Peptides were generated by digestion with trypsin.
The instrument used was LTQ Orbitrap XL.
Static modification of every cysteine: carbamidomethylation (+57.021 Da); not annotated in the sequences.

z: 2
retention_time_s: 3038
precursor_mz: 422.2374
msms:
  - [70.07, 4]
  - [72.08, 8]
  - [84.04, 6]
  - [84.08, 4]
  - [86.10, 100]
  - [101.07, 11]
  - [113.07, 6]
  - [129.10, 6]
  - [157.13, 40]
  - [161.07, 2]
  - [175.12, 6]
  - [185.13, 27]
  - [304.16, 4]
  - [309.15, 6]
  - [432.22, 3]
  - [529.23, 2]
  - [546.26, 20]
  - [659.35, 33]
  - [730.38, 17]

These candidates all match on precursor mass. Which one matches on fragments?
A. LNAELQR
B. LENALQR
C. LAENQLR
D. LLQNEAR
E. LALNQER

(E)

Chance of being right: 0.99
Labelled peaks:
| m/z | ion |
|---|---|
| 175.12 | y1 |
| 304.16 | y2 |
| 432.22 | y3 |
| 546.26 | y4 |
| 659.35 | y5 |
| 730.38 | y6 |
| 185.13 | b2 |
| 157.13 | a2 |
| 84.04 | immonium E-H2O |
| 86.10 | immonium L/I |
| 101.07 | immonium Q |